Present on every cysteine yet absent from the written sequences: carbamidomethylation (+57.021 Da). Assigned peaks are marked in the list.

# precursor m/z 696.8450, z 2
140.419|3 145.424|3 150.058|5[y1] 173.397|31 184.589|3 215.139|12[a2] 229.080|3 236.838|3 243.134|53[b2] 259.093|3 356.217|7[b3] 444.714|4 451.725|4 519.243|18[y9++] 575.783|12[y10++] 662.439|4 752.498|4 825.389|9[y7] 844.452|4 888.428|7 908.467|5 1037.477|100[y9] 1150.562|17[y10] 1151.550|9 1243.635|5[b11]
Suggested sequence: LEIPDDRFTGVM, probability 80%

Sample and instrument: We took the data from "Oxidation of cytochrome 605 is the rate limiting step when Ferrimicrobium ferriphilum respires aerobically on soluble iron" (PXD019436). The sample was sourced from Ferrimicrobium acidiphilum DSM 19497. The study asks which respiratory proteins let the acidophilic actinobacterium Ferrimicrobium acidiphilum oxidise extracellular ferrous iron, combining in situ absorbance kinetics on intact cells with genomic and proteomic analysis. For the proteome, a single cell pellet was digested and fractionated offline into 12 fractions, each analysed by LC-MS/MS. Sample conditions: run type: fraction series; strain: DSM 19497; material: cells; fraction: basic reverse phase fraction 08. Enzymatic digestion was performed using trypsin. Fragmentation: HCD; instrument: Orbitrap Fusion.